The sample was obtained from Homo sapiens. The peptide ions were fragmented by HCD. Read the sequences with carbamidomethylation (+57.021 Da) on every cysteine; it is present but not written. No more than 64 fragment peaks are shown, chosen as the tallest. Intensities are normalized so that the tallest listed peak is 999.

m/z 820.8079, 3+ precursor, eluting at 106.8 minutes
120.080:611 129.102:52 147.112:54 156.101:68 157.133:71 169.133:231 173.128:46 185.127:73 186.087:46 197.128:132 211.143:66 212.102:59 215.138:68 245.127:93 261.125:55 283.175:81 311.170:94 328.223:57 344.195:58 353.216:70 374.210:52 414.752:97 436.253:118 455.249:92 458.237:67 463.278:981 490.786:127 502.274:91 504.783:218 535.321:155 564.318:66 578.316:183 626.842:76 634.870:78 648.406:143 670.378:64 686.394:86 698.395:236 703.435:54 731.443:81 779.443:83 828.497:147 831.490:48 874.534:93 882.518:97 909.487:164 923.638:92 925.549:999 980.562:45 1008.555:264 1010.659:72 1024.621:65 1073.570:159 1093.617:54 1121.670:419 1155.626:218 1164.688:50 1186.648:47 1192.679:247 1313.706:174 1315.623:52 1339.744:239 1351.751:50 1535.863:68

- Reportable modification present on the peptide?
  No, none to report.

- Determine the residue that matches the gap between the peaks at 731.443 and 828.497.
  Observed difference: 97.054. Matching residue: proline (P). Residue mass: 97.053.

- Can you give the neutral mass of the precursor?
  2459.402 Da, found by subtracting 1.00728 from the m/z and multiplying the difference by 3.

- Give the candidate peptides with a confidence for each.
  LAPPGLHPVPGGVFPVPPAAVVLMK 99%

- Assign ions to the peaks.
  120.080 [imm(F)], 129.102 [y1-H2O+], 147.112 [y1+], 157.133 [a2+], 169.133 [int PV-CO], 185.127 [b2+], 197.128 [int PV], 212.102 [int PGG], 245.127 [int FP], 261.125 [y2-NH3+], 311.170 [int VPGG], 344.195 [int VFP], 374.210 [y3-NH3+], 414.752 [y8++], 436.253 [b5+], 458.237 [int PGGVF], 463.278 [y9++], 502.274 [int PPGLH], 535.321 [int PPAAVV], 634.870 [y12++], 670.378 [b14++], 686.394 [b7+], 731.443 [y7+], 828.497 [y8+], 882.518 [b9+], 925.549 [y9+], 1024.621 [y10+], 1093.617 [b12+], 1121.670 [y11+], 1164.688 [a13+], 1192.679 [b13+], 1339.744 [b14+], 1535.863 [b16+]

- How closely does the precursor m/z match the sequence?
  Calculated m/z: 820.8115; error: -4.4 ppm.

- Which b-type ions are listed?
  b2, b5, b7, b9, b12, b13, b14 and b16.

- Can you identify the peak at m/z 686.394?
  The ion b7+ accounts for m/z 686.394: the first 7 residues (LAPPGLH), charge 1+.